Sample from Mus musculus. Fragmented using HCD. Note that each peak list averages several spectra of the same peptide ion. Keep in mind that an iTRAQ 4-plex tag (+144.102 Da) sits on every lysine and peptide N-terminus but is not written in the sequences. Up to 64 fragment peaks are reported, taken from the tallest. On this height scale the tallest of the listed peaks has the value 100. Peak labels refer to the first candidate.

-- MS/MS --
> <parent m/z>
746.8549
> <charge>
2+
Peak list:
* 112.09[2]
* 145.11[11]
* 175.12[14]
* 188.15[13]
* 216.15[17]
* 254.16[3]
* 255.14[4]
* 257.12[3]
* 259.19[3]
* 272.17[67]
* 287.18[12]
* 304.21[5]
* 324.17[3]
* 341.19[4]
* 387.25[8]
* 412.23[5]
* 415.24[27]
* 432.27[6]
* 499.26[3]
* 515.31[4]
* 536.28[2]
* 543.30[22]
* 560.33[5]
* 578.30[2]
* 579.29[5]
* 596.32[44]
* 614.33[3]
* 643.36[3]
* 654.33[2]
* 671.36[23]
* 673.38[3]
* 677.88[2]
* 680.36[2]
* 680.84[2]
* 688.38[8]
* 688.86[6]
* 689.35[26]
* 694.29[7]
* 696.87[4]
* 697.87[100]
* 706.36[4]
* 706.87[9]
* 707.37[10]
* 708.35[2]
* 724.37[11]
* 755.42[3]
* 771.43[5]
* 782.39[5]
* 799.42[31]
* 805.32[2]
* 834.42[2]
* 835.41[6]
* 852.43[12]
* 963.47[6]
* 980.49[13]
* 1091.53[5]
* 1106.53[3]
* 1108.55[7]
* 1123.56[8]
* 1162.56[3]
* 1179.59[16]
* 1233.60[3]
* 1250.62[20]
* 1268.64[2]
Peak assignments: 175.12: y1; 272.17: y2; 694.29: y6; 216.15: b1; 287.18: b2; 415.24: b3; 543.30: b4; 671.36: b5; 799.42: b6; 254.16: y2-H2O; 255.14: y2-NH3; 341.19: y3-H3PO4; 412.23: y4-H3PO4; 499.26: y5-H3PO4; 596.32: y6-H3PO4; 724.37: y7-H3PO4; 805.32: y7-NH3; 852.43: y8-H3PO4; 980.49: y9-H3PO4; 1108.55: y10-H3PO4; 1179.59: y11-H3PO4; 654.33: b5-NH3; 782.39: b6-NH3; 1123.56: b10-H3PO4; 188.15: a1; 259.19: a2; 387.25: a3; 515.31: a4; 643.36: a5; 771.43: a6; 697.87: p-H3PO4^2; 257.12: int. QQ; 112.09: R-NH3 immonium; 145.11: cleaved tag
Assignment: AAQQQQPSAS[+79.9663]PR
Confidence: 99%
PTMs: phosphorylation on S10
Matched intensity: 76%
Bonds covered: 8 of 11
Residues the ladder does not order: P7-S10